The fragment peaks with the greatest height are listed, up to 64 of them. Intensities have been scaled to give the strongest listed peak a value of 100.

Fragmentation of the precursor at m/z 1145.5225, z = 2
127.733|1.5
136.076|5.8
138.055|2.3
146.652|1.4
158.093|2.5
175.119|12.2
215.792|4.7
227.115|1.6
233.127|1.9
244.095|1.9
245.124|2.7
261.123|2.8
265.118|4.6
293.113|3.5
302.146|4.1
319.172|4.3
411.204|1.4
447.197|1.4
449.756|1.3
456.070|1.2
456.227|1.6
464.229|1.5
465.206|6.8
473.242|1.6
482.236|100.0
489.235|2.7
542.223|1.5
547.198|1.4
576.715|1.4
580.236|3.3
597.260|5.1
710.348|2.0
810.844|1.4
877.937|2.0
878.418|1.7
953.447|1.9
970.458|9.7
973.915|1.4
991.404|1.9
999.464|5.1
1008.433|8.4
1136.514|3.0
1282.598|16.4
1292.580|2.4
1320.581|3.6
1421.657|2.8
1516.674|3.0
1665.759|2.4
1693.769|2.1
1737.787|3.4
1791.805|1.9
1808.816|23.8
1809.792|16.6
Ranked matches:
#1 YEGGETSQRPSQPYIDYGSR [0.90]
Monoisotopic mass: 2289.0298 Da | Mass error: +0.3 ppm | Bonds covered: 9 of 19 | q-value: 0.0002 | Neutral mass: 2289.030 Da | Specificity: one end was not made by the enzyme | Order taken from the database: Y1-E2, G3-E5, T6-R9, P10-Q12, P13-Y14, G18-S19
Assigned peaks:
127.733|1.5 <?>
136.076|5.8 <imm. Y>
138.055|2.3 <?>
146.652|1.4 <?>
158.093|2.5 <y1-NH3>
175.119|12.2 <y1>
215.792|4.7 <?>
227.115|1.6 <?>
233.127|1.9 <internal-PY-CO>
244.095|1.9 <internal-EGG>
245.124|2.7 <y2-NH3>
261.123|2.8 <internal-PY>
265.118|4.6 <a2>
293.113|3.5 <b2>
302.146|4.1 <y3-NH3>
319.172|4.3 <y3>
411.204|1.4 <?>
447.197|1.4 <?>
449.756|1.3 <?>
456.070|1.2 <?>
456.227|1.6 <?>
464.229|1.5 <y4-H2O>
465.206|6.8 <y4-NH3>
473.242|1.6 <?>
482.236|100.0 <y4>
489.235|2.7 <internal-PYID>
542.223|1.5 <?>
547.198|1.4 <?>
576.715|1.4 <?>
580.236|3.3 <y5-NH3>
597.260|5.1 <y5>
710.348|2.0 <y6>
810.844|1.4 <?>
877.937|2.0 <y15++>
878.418|1.7 <?>
953.447|1.9 <y8-NH3>
970.458|9.7 <y8>
973.915|1.4 <?>
991.404|1.9 <b9-NH3>
999.464|5.1 <y18++>
1008.433|8.4 <b9>
1136.514|3.0 <p-H2O++>
1282.598|16.4 <y11>
1292.580|2.4 <a12>
1320.581|3.6 <b12>
1421.657|2.8 <y12-NH3>
1516.674|3.0 <?>
1665.759|2.4 <?>
1693.769|2.1 <b15>
1737.787|3.4 <y15-NH3>
1791.805|1.9 <b16-NH3>
1808.816|23.8 <b16>
1809.792|16.6 <?>

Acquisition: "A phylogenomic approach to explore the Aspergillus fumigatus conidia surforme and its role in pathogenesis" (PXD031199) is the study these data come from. Experimental condition: material: conidial surface peptides (trypsin shaving); medium: potato dextrose agar. Protease: trypsin. Run on Q Exactive HF.